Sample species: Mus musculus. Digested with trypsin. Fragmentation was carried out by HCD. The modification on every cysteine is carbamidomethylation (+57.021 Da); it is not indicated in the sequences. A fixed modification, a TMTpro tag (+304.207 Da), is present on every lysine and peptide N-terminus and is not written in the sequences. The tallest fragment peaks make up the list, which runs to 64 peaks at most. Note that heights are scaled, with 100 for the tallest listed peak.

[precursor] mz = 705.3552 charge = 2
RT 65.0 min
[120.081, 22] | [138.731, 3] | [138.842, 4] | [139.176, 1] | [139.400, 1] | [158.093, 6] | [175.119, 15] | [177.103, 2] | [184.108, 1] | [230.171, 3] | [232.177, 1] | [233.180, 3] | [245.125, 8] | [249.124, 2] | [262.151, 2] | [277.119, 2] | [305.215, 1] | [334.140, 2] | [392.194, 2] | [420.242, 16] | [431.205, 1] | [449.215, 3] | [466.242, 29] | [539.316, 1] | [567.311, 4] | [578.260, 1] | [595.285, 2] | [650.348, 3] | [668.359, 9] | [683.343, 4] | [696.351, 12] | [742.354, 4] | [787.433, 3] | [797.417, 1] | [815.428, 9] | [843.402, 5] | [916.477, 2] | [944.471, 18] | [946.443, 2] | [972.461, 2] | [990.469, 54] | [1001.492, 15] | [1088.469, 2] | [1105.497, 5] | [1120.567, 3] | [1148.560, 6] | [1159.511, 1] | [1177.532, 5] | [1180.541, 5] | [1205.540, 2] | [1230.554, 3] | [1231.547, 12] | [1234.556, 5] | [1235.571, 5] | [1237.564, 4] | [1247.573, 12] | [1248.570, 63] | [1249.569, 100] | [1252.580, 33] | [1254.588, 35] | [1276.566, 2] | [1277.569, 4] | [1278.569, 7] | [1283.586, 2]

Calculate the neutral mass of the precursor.
1408.696 Da, obtained as 2 × (m/z − 1.00728).

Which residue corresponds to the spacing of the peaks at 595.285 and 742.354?
Gap of 147.069 observed, consistent with residue mass 147.068 for phenylalanine (F).

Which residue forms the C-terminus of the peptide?
R, that is, arginine.

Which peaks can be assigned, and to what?
175.12 -> y1+ +R; 262.15 -> y2+ +S; 466.24 -> y4+ +GF; 595.29 -> y5+ +E; 742.35 -> y6+ +F; 843.40 -> y7+ +T; 990.47 -> y8+ +F; 420.24 -> b1+ +D; 567.31 -> b2+ +F; 668.36 -> b3+ +T; 815.43 -> b4+ +F; 944.47 -> b5+ +E; 1001.49 -> b6+ +G; 1148.56 -> b7+ +F; 158.09 -> y1-NH3+; 245.13 -> y2-NH3+; 392.19 -> y3-NH3+; 449.22 -> y4-NH3+; 578.26 -> y5-NH3+; 972.46 -> y8-H2O+; 650.35 -> b3-H2O+; 797.42 -> b4-H2O+; 539.32 -> a2+; 787.43 -> a4+; 916.48 -> a5+; 1120.57 -> a7+; 696.35 -> p-H2O++; 249.12 -> int(FT); 277.12 -> int(FE); 334.14 -> int(FEG); 120.08 -> imm F; 305.22 -> tag ion

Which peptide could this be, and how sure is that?
1. DFTFEGFSR (prob. 0.99)

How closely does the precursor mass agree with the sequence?
From the calculated m/z, 705.3547, an error of +0.8 ppm follows.